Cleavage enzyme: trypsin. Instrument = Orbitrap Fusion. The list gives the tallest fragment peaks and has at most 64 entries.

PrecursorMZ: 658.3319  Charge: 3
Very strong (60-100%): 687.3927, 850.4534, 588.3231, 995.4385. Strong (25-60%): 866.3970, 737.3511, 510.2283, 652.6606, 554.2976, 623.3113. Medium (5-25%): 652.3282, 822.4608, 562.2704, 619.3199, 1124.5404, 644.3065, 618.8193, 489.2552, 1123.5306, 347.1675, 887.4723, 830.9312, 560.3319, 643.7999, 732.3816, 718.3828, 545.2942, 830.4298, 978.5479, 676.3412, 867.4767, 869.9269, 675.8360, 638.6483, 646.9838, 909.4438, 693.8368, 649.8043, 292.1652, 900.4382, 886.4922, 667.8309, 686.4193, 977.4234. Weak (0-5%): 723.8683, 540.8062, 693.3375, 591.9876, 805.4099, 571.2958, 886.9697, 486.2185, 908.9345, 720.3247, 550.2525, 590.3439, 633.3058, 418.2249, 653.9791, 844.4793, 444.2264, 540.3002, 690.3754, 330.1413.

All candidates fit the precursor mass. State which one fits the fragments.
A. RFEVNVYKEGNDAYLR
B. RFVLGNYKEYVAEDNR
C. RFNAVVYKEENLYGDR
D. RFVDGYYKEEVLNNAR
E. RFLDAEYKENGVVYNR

C, namely RFNAVVYKEENLYGDR. b and y ions matched to peaks: 1 for A, 10 for B, 20 for C, 3 for D and 2 for E.

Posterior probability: 0.99
Peak annotations: 292.1652: int YK | 330.1413: y3-NH3 | 347.1675: y3 | 486.2185: int EENL | 489.2552: b4 | 510.2283: y4 | 545.2942: b9-H2O 2+ | 550.2525: int YKEE | 554.2976: b9 2+ | 560.3319: a5 | 562.2704: y9 2+ | 571.2958: b5-NH3 | 588.3231: b5 | 618.8193: b10 2+ | 619.3199: b10 2+ iso1 | 623.3113: y5 | 643.7999: y10 2+ | 652.3282: precursor-H2O 3+ | 652.6606: precursor-NH3 3+ | 675.8360: b11 2+ | 676.3412: b11 2+ iso1 | 687.3927: b6 | 693.3375: y11 2+ | 693.8368: y11 2+ iso1 | 720.3247: y6-NH3 | 723.8683: b12-NH3 2+ | 732.3816: b12 2+ | 737.3511: y6 | 822.4608: a7 | 850.4534: b7 | 866.3970: y7 | 900.4382: y15-NH3 2+ | 908.9345: y15 2+ | 909.4438: y15 2+ iso1 | 977.4234: y8-H2O | 978.5479: b8 | 995.4385: y8 | 1123.5306: y9 | 1124.5404: y9 iso1